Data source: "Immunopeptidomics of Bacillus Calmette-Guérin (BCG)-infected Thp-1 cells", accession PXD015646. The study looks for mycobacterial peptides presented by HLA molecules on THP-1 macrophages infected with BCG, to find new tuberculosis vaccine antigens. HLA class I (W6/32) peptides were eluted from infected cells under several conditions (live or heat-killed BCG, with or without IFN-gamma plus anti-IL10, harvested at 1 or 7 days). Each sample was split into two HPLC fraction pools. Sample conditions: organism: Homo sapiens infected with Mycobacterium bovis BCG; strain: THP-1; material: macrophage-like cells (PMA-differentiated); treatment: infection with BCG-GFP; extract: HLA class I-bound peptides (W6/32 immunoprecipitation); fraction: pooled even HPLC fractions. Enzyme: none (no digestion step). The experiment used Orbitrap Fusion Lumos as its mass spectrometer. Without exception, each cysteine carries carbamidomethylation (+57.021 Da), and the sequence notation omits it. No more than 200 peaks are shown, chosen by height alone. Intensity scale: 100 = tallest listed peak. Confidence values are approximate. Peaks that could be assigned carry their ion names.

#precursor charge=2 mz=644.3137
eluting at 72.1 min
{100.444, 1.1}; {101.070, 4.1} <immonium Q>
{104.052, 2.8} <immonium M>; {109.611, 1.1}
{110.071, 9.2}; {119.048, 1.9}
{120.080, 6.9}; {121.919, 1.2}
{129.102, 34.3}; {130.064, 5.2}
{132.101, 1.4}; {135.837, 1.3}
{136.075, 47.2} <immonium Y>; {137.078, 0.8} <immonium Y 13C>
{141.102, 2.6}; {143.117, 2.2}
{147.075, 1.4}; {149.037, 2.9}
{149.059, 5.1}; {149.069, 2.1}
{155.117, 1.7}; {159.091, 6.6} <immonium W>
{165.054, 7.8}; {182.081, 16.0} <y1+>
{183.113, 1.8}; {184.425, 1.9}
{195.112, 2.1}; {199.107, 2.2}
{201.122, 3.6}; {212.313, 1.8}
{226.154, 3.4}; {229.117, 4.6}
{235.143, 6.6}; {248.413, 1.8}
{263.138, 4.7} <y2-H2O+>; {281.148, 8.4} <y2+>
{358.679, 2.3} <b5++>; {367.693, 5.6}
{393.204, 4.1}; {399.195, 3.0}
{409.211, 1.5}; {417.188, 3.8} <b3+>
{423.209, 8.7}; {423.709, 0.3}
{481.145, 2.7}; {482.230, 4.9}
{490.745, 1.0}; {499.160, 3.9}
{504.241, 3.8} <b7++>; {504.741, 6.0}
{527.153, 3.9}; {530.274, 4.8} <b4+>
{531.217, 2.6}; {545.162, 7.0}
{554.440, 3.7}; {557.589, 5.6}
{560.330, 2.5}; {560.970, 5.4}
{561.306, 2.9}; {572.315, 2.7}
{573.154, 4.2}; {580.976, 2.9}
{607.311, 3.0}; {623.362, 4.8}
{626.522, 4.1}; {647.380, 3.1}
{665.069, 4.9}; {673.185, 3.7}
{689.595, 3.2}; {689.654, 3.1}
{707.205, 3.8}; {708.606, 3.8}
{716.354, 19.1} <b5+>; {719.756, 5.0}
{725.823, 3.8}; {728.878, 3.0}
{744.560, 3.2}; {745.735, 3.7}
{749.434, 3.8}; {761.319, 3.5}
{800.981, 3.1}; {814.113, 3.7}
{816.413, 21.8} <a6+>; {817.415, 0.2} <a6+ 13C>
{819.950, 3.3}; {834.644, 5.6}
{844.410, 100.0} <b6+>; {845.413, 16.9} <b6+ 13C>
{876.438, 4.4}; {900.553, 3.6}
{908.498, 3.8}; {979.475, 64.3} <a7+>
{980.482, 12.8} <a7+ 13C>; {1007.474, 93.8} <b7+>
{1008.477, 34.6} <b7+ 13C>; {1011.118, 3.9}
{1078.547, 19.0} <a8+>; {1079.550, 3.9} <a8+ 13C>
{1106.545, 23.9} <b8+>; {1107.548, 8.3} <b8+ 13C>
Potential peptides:
1. MERIWQYVY (firm)
Theoretical neutral mass: 1286.6118 Da | Mass error: +0.8 ppm | Bonds covered: 6 of 8 | Observed mass: 1286.613 Da | Order not shown by the fragments: M1-R3